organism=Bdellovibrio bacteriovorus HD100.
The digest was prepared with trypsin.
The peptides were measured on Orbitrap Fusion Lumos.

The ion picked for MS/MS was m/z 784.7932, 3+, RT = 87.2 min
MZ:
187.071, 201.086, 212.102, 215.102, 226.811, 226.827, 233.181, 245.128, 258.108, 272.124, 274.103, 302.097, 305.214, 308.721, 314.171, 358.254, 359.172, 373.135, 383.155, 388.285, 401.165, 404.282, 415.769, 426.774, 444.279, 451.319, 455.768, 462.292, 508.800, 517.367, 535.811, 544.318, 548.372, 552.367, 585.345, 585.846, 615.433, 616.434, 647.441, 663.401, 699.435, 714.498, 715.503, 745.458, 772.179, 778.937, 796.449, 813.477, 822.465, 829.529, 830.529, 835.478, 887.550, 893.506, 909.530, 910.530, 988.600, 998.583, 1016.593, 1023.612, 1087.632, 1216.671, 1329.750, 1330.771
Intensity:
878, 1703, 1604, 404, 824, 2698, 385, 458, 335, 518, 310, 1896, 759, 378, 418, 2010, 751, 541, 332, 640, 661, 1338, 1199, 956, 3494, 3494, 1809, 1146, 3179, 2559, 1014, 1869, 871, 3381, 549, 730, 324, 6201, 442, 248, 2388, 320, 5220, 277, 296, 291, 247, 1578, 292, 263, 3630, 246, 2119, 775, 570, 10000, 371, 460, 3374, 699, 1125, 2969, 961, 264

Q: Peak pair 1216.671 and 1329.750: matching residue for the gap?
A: The separation is 113.079, consistent with leucine or isoleucine (L/I) at residue mass 113.084.

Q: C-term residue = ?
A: Lysine (K)

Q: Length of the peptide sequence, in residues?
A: 16 amino acid residues.

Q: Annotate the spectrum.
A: y1 at 451.319; y2 at 552.367; y3 at 699.435; y4 at 813.477; y5 at 910.530; y5++ at 455.768; y6 at 1023.612; b1 at 404.282; b2 at 517.367; b3 at 616.434; b4 at 715.503; b5 at 830.529; b6 at 887.550; b7 at 1016.593; b8 at 1087.632; b9 at 1216.671; b10 at 1329.750; y4-NH3 at 796.449; y5-NH3 at 893.506; b7-H2O at 998.583; a7 at 988.600; internal GE at 187.071; internal EA at 201.086; internal PN at 212.102; internal VD at 215.102; internal GEA at 258.108; internal VDG at 272.124; internal DGE at 302.097; internal VVD at 314.171; internal PNF at 359.172; internal DGEA at 373.135; internal VDGE at 401.165; intact tag at 305.214

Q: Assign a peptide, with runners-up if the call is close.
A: [TMTpro]-VIVVDGEAELLPNFTK[TMTpro]
Assignment confidence: confident

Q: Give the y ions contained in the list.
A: y1, y2, y3, y4, y5 and y6.